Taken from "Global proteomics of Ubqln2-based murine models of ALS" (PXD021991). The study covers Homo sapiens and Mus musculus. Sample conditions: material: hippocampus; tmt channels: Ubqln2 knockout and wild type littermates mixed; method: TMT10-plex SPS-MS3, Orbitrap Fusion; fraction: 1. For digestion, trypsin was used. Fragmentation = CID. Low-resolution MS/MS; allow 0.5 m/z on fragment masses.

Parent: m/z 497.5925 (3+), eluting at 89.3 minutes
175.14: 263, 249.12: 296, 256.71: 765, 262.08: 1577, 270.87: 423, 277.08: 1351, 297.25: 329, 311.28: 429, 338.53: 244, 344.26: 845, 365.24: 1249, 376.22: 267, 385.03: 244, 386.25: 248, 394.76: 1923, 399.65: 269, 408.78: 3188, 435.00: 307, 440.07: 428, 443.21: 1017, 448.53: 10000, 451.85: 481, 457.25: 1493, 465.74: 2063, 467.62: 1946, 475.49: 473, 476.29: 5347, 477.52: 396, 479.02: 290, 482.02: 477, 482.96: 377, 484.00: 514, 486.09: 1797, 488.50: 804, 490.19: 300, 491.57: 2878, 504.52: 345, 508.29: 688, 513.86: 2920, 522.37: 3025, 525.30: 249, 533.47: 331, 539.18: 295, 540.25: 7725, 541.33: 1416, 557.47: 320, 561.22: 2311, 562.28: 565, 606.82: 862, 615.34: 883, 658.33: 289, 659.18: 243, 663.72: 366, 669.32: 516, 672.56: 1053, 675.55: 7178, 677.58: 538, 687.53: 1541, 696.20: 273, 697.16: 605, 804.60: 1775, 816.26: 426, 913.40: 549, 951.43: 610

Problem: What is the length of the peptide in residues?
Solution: 9 amino acid residues.

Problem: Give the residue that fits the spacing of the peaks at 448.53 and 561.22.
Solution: Gap: 112.69 | Match: leucine or isoleucine (L/I) | Residue mass: 113.08

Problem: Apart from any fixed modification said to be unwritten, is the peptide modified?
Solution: Yes, the peptide is modified: a TMT 6/10/11-plex tag on the N-terminus.

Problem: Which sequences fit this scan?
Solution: [TMT6plex]-FYFENLWSR (almost certain)

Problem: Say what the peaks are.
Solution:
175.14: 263 y1, 249.12: 296 ?, 256.71: 765 ?, 262.08: 1577 ?, 270.87: 423 ?, 277.08: 1351 ?, 297.25: 329 ?, 311.28: 429 ?, 338.53: 244 y5(2+), 344.26: 845 ?, 365.24: 1249 ?, 376.22: 267 ?, 385.03: 244 ?, 386.25: 248 ?, 394.76: 1923 ?, 399.65: 269 ?, 408.78: 3188 b4(2+), 435.00: 307 ?, 440.07: 428 ?, 443.21: 1017 ?, 448.53: 10000 y3, 451.85: 481 ?, 457.25: 1493 ?, 465.74: 2063 b5(2+), 467.62: 1946 y7-H2O(2+), 475.49: 473 ?, 476.29: 5347 y7(2+), 477.52: 396 ?, 479.02: 290 ?, 482.02: 477 ?, 482.96: 377 ?, 484.00: 514 ?, 486.09: 1797 ?, 488.50: 804 ?, 490.19: 300 ?, 491.57: 2878 ?, 504.52: 345 ?, 508.29: 688 ?, 513.86: 2920 ?, 522.37: 3025 b6(2+), 525.30: 249 ?, 533.47: 331 ?, 539.18: 295 ?, 540.25: 7725 b2, 541.33: 1416 b2 iso1, 557.47: 320 ?, 561.22: 2311 y4, 562.28: 565 y4 iso1, 606.82: 862 ?, 615.34: 883 b7(2+), 658.33: 289 ?, 659.18: 243 ?, 663.72: 366 ?, 669.32: 516 ?, 672.56: 1053 ?, 675.55: 7178 y5, 677.58: 538 ?, 687.53: 1541 b3, 696.20: 273 ?, 697.16: 605 ?, 804.60: 1775 y6, 816.26: 426 ?, 913.40: 549 ?, 951.43: 610 ?

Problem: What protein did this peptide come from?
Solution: Calcium/calmodulin-dependent protein kinase type II subunit alpha (CAMK2A, Q9UQM7, Homo sapiens), residues 397 to 405; number of other genes with the same peptide: 1.

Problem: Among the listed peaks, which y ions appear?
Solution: y1, y3, y4, y5, y6 and y7.